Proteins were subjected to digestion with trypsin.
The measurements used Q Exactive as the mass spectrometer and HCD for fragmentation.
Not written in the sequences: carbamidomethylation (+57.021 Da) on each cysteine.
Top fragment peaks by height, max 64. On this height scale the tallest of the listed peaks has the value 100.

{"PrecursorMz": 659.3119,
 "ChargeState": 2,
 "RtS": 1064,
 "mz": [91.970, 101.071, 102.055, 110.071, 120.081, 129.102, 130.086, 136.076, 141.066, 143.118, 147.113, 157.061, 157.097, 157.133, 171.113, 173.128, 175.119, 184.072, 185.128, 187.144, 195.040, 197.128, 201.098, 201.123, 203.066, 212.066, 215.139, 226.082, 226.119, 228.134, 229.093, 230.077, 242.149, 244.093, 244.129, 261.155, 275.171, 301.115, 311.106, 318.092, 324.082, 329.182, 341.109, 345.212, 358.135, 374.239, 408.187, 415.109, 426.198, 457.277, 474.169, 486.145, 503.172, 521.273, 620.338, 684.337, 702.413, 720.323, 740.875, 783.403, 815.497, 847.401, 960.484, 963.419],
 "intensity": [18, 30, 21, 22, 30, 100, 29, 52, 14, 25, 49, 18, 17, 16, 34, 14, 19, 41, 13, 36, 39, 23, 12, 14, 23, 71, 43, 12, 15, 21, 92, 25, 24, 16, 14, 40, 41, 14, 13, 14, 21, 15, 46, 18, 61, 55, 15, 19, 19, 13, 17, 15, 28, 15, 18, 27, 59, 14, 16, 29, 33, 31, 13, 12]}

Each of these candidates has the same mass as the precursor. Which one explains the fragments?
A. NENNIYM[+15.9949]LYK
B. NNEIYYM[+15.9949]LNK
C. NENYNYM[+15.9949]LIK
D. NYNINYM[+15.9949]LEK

NNEIYYM[+15.9949]LNK, labeled B.

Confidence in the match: 99%
Labelled peaks: 129.102 (y1-H2O); 229.093 (b2); 212.066 (b2-NH3); 358.135 (b3); 374.239 (y3); 136.076 (immonium Y); 147.113 (y1); 341.109 (b3-NH3); 261.155 (y2); 847.401 (y6); 783.403 (y6-CH4SO); 130.086 (y1-NH3); 684.337 (y5); 102.055 (immonium E); 620.338 (y5-CH4SO); 474.169 (internal YYM[+15.9949]); 521.273 (y4); 244.129 (y2-NH3); 457.277 (y4-CH4SO); 960.484 (y7); 201.098 (a2)